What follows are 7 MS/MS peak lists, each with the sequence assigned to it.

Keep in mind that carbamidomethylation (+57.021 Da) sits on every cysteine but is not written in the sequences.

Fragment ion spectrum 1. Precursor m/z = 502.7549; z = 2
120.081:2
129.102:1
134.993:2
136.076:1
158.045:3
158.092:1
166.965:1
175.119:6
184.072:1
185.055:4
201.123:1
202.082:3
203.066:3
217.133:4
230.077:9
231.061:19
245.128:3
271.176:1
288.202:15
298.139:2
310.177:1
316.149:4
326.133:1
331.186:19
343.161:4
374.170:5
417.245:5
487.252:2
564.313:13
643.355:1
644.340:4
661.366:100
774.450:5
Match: N[Deamidated]DIPFELR
Estimated confidence: 99%
Labelled peaks:
120.081:2 <imm F>
129.102:1 <none>
134.993:2 <none>
136.076:1 <none>
158.045:3 <none>
158.092:1 <y1-NH3>
166.965:1 <none>
175.119:6 <y1>
184.072:1 <none>
185.055:4 <none>
201.123:1 <none>
202.082:3 <none>
203.066:3 <a2>
217.133:4 <int. PF-CO>
230.077:9 <none>
231.061:19 <b2>
245.128:3 <int. PF>
271.176:1 <y2-NH3>
288.202:15 <y2>
298.139:2 <none>
310.177:1 <none>
316.149:4 <a3>
326.133:1 <b3-H2O>
331.186:19 <y5^2+>
343.161:4 <none>
374.170:5 <int. PFE>
417.245:5 <y3>
487.252:2 <int. IPFE>
564.313:13 <y4>
643.355:1 <y5-H2O>
644.340:4 <y5-NH3>
661.366:100 <y5>
774.450:5 <y6>

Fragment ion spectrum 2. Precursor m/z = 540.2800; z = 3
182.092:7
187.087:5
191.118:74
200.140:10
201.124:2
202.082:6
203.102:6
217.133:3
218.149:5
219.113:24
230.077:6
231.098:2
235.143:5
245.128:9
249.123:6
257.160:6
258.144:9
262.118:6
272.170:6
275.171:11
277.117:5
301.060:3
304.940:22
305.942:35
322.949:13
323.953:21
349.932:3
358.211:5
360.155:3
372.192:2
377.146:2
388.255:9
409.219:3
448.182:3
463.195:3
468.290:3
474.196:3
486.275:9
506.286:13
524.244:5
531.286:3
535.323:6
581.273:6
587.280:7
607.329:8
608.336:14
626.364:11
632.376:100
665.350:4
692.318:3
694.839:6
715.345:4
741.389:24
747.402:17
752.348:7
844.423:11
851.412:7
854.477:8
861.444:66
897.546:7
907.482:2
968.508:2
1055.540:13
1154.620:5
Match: [Acetyl]-FHGRAFNDPFIQK
Estimated confidence: 99%
Labelled peaks:
182.092:7 <none>
187.087:5 <none>
191.118:74 <none>
200.140:10 <none>
201.124:2 <none>
202.082:6 <none>
203.102:6 <none>
217.133:3 <none>
218.149:5 <none>
219.113:24 <none>
230.077:6 <none>
231.098:2 <none>
235.143:5 <none>
245.128:9 <none>
249.123:6 <none>
257.160:6 <y2-H2O>
258.144:9 <y2-NH3>
262.118:6 <none>
272.170:6 <none>
275.171:11 <y2>
277.117:5 <none>
301.060:3 <none>
304.940:22 <none>
305.942:35 <none>
322.949:13 <none>
323.953:21 <none>
349.932:3 <none>
358.211:5 <int. PFI>
360.155:3 <int. DPF>
372.192:2 <none>
377.146:2 <int. FND>
388.255:9 <y3>
409.219:3 <none>
448.182:3 <int. AFND>
463.195:3 <none>
468.290:3 <none>
474.196:3 <int. FNDP>
486.275:9 <none>
506.286:13 <none>
524.244:5 <none>
531.286:3 <none>
535.323:6 <y4>
581.273:6 <none>
587.280:7 <none>
607.329:8 <none>
608.336:14 <none>
626.364:11 <none>
632.376:100 <y5>
665.350:4 <none>
692.318:3 <none>
694.839:6 <none>
715.345:4 <none>
741.389:24 <none>
747.402:17 <y6>
752.348:7 <none>
844.423:11 <y7-NH3>
851.412:7 <none>
854.477:8 <none>
861.444:66 <y7>
897.546:7 <none>
907.482:2 <none>
968.508:2 <none>
1055.540:13 <none>
1154.620:5 <none>

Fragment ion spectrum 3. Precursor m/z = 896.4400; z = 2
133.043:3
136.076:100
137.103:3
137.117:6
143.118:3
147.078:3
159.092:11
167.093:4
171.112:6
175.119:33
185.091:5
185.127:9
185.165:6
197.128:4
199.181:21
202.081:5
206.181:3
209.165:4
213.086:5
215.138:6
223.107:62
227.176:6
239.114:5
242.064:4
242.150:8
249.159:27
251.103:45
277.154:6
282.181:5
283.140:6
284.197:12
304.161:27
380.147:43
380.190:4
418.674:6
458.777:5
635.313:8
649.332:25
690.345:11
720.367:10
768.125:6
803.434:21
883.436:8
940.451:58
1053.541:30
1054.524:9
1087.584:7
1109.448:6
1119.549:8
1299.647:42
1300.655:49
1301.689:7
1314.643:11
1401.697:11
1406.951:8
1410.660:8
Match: YLNSGGFIGYAPYVN[Deamidated]R
Estimated confidence: 99%
Labelled peaks:
133.043:3 <none>
136.076:100 <imm Y>
137.103:3 <none>
137.117:6 <none>
143.118:3 <none>
147.078:3 <none>
159.092:11 <none>
167.093:4 <none>
171.112:6 <none>
175.119:33 <y1>
185.091:5 <none>
185.127:9 <none>
185.165:6 <none>
197.128:4 <none>
199.181:21 <none>
202.081:5 <int. SGG>
206.181:3 <none>
209.165:4 <none>
213.086:5 <none>
215.138:6 <none>
223.107:62 <none>
227.176:6 <none>
239.114:5 <none>
242.064:4 <none>
242.150:8 <none>
249.159:27 <a2>
251.103:45 <none>
277.154:6 <b2>
282.181:5 <none>
283.140:6 <none>
284.197:12 <none>
304.161:27 <none>
380.147:43 <none>
380.190:4 <none>
418.674:6 <none>
458.777:5 <none>
635.313:8 <none>
649.332:25 <y5>
690.345:11 <none>
720.367:10 <y6>
768.125:6 <none>
803.434:21 <none>
883.436:8 <y7>
940.451:58 <y8>
1053.541:30 <y9>
1054.524:9 <none>
1087.584:7 <none>
1109.448:6 <none>
1119.549:8 <none>
1299.647:42 <none>
1300.655:49 <none>
1301.689:7 <none>
1314.643:11 <y12>
1401.697:11 <y13>
1406.951:8 <none>
1410.660:8 <none>

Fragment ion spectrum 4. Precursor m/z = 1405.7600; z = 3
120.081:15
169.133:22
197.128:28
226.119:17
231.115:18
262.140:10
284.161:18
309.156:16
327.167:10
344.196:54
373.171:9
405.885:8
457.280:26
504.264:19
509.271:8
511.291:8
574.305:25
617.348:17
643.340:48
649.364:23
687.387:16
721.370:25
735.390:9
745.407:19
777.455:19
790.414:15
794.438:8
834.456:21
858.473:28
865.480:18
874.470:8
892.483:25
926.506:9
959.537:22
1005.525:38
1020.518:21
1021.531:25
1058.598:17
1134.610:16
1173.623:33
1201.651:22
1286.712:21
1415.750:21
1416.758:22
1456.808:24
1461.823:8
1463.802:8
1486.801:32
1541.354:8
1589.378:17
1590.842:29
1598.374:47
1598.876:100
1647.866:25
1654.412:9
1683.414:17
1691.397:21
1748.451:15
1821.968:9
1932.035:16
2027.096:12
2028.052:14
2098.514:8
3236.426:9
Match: VMFPVFLGEPVSPQTLAATLAELDVTLQLLEDKFLQNK
Estimated confidence: 90%
Labelled peaks:
120.081:15 <imm F>
169.133:22 <none>
197.128:28 <none>
226.119:17 <none>
231.115:18 <b2>
262.140:10 <none>
284.161:18 <int. PVS>
309.156:16 <int. PQT-H2O>
327.167:10 <int. PQT>
344.196:54 <int. FPV>
373.171:9 <int. EDK>
405.885:8 <none>
457.280:26 <int. PVFL>
504.264:19 <none>
509.271:8 <int. PVSPQ>
511.291:8 <none>
574.305:25 <b5>
617.348:17 <none>
643.340:48 <int. PVFLGE>
649.364:23 <y5>
687.387:16 <none>
721.370:25 <b6>
735.390:9 <none>
745.407:19 <none>
777.455:19 <y6>
790.414:15 <none>
794.438:8 <none>
834.456:21 <b7>
858.473:28 <none>
865.480:18 <none>
874.470:8 <y7-H2O>
892.483:25 <y7>
926.506:9 <none>
959.537:22 <none>
1005.525:38 <none>
1020.518:21 <b9>
1021.531:25 <y8>
1058.598:17 <none>
1134.610:16 <y9>
1173.623:33 <none>
1201.651:22 <y21^2+>
1286.712:21 <none>
1415.750:21 <none>
1416.758:22 <none>
1456.808:24 <y26^2+>
1461.823:8 <none>
1463.802:8 <none>
1486.801:32 <none>
1541.354:8 <none>
1589.378:17 <y29-H2O^2+>
1590.842:29 <none>
1598.374:47 <y29^2+>
1598.876:100 <y29^2+ isotope>
1647.866:25 <none>
1654.412:9 <none>
1683.414:17 <none>
1691.397:21 <y31^2+>
1748.451:15 <none>
1821.968:9 <none>
1932.035:16 <none>
2027.096:12 <none>
2028.052:14 <none>
2098.514:8 <none>
3236.426:9 <none>

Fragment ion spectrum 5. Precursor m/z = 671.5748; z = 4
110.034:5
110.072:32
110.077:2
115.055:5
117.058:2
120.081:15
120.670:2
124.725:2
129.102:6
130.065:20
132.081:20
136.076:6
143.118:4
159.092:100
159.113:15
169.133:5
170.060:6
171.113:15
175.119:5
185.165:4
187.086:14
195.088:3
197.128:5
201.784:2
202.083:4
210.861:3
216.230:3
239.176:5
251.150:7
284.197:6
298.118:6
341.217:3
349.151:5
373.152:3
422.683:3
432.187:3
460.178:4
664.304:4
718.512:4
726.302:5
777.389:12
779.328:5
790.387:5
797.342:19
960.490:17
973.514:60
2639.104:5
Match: SVGHTEDAWQSNFLHPVIYYYR as its M+1 isotope
Estimated confidence: 90%
Labelled peaks:
110.034:5 <none>
110.072:32 <imm H>
110.077:2 <none>
115.055:5 <none>
117.058:2 <none>
120.081:15 <imm F>
120.670:2 <none>
124.725:2 <none>
129.102:6 <none>
130.065:20 <none>
132.081:20 <none>
136.076:6 <imm Y>
143.118:4 <none>
159.092:100 <imm W>
159.113:15 <a2>
169.133:5 <int. PV-CO>
170.060:6 <none>
171.113:15 <none>
175.119:5 <y1>
185.165:4 <none>
187.086:14 <none>
195.088:3 <int. GH>
197.128:5 <int. PV>
201.784:2 <none>
202.083:4 <int. SN>
210.861:3 <none>
216.230:3 <none>
239.176:5 <none>
251.150:7 <int. LH>
284.197:6 <none>
298.118:6 <none>
341.217:3 <none>
349.151:5 <int. SNF>
373.152:3 <int. DAW>
422.683:3 <none>
432.187:3 <none>
460.178:4 <none>
664.304:4 <y4>
718.512:4 <none>
726.302:5 <b7>
777.389:12 <y5>
779.328:5 <b8-H2O>
790.387:5 <none>
797.342:19 <b8>
960.490:17 <none>
973.514:60 <y7>
2639.104:5 <none>

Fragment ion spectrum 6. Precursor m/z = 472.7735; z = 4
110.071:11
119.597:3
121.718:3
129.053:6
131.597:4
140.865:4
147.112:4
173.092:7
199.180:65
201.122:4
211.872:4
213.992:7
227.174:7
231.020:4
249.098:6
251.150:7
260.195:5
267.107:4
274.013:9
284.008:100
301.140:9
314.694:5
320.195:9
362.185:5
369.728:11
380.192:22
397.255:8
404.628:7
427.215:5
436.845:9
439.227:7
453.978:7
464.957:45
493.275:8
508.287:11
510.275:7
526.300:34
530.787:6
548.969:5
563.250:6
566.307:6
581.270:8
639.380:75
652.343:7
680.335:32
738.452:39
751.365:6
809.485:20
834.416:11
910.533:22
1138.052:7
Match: LIDLHTNVATAVLEHIK as its M+1 isotope
Estimated confidence: 90%
Labelled peaks:
110.071:11 <imm H>
119.597:3 <none>
121.718:3 <none>
129.053:6 <none>
131.597:4 <none>
140.865:4 <none>
147.112:4 <y1>
173.092:7 <int. AT>
199.180:65 <a2>
201.122:4 <none>
211.872:4 <none>
213.992:7 <none>
227.174:7 <b2>
231.020:4 <none>
249.098:6 <int. EH-H2O>
251.150:7 <int. LH>
260.195:5 <y2>
267.107:4 <int. EH>
274.013:9 <none>
284.008:100 <none>
301.140:9 <none>
314.694:5 <none>
320.195:9 <y5^2+>
362.185:5 <none>
369.728:11 <y6^2+>
380.192:22 <int. LEH>
397.255:8 <y3>
404.628:7 <none>
427.215:5 <none>
436.845:9 <none>
439.227:7 <none>
453.978:7 <none>
464.957:45 <none>
493.275:8 <int. LEHI>
508.287:11 <y4-H2O>
510.275:7 <none>
526.300:34 <y4>
530.787:6 <b10-H2O^2+>
548.969:5 <none>
563.250:6 <none>
566.307:6 <b11-H2O^2+>
581.270:8 <none>
639.380:75 <y5>
652.343:7 <none>
680.335:32 <none>
738.452:39 <y6>
751.365:6 <none>
809.485:20 <y7>
834.416:11 <none>
910.533:22 <y8>
1138.052:7 <none>

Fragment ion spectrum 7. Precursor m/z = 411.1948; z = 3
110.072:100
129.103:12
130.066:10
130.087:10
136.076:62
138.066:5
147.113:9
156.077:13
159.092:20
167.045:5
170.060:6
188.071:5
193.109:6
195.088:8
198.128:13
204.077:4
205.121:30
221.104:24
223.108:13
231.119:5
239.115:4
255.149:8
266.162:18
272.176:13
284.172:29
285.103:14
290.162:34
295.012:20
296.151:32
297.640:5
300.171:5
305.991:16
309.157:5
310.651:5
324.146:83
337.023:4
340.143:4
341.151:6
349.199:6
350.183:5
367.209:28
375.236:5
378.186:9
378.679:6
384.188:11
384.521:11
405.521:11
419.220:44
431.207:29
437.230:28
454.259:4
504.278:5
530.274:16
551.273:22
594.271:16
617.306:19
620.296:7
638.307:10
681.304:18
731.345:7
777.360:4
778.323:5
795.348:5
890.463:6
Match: HWLNSYM[Oxidation]HK
Estimated confidence: 99%
Labelled peaks:
110.072:100 <imm H>
129.103:12 <y1-H2O>
130.066:10 <none>
130.087:10 <y1-NH3>
136.076:62 <imm Y>
138.066:5 <none>
147.113:9 <y1>
156.077:13 <none>
159.092:20 <imm W>
167.045:5 <none>
170.060:6 <none>
188.071:5 <none>
193.109:6 <none>
195.088:8 <none>
198.128:13 <none>
204.077:4 <none>
205.121:30 <none>
221.104:24 <none>
223.108:13 <none>
231.119:5 <none>
239.115:4 <none>
255.149:8 <none>
266.162:18 <y2-H2O>
272.176:13 <int. WL-CO>
284.172:29 <y2>
285.103:14 <int. M[Oxidation]H>
290.162:34 <none>
295.012:20 <none>
296.151:32 <a2>
297.640:5 <y4^2+>
300.171:5 <int. WL>
305.991:16 <none>
309.157:5 <none>
310.651:5 <b5-H2O^2+>
324.146:83 <b2>
337.023:4 <none>
340.143:4 <none>
341.151:6 <none>
349.199:6 <none>
350.183:5 <none>
367.209:28 <y3-CH4SO>
375.236:5 <none>
378.186:9 <none>
378.679:6 <none>
384.188:11 <none>
384.521:11 <none>
405.521:11 <prec-NH3^3+>
419.220:44 <b3-H2O>
431.207:29 <y3>
437.230:28 <b3>
454.259:4 <none>
504.278:5 <none>
530.274:16 <y4-CH4SO>
551.273:22 <b4>
594.271:16 <y4>
617.306:19 <y5-CH4SO>
620.296:7 <b5-H2O>
638.307:10 <b5>
681.304:18 <y5>
731.345:7 <y6-CH4SO>
777.360:4 <none>
778.323:5 <y6-NH3>
795.348:5 <y6>
890.463:6 <none>

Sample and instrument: organism=Homo sapiens. Proteolysis: trypsin. Which fragmentation method? HCD.